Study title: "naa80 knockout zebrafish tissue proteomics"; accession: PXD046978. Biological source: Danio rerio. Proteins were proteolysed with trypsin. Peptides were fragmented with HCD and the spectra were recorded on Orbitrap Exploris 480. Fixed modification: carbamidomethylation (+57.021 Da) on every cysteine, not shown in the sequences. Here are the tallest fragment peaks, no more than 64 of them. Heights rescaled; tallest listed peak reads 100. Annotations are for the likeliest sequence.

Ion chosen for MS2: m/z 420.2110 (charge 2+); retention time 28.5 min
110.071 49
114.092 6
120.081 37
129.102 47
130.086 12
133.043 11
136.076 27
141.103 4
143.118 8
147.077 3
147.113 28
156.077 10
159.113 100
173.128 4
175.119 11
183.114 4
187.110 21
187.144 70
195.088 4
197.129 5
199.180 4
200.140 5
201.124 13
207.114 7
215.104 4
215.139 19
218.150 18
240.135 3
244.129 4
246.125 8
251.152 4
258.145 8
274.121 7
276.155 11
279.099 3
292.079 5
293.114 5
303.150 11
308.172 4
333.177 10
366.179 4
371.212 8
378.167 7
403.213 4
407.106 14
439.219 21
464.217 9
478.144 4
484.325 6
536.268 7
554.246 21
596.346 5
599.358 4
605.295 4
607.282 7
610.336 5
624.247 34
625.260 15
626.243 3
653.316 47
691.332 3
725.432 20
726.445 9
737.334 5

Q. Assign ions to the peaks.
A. y1 = 147.113; y2 = 276.155; y3 = 439.219; y4 = 554.246; y5 = 653.316; b2 = 187.110; y1-18 = 129.102; y1-17 = 130.086; y2-18 = 258.145; a2 = 159.113; internal-VDY = 378.167; imm. Y = 136.076

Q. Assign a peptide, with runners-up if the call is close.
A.
* SVVDYEK (99%)

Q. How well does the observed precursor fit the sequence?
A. Computed m/z 420.2109, giving +0.2 ppm error.

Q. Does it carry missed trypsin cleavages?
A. No missed sites.

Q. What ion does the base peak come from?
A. m/z 159.113, ion a2, the first 2 residues (SV), charge 1+, minus CO.

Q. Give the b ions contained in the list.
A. b2.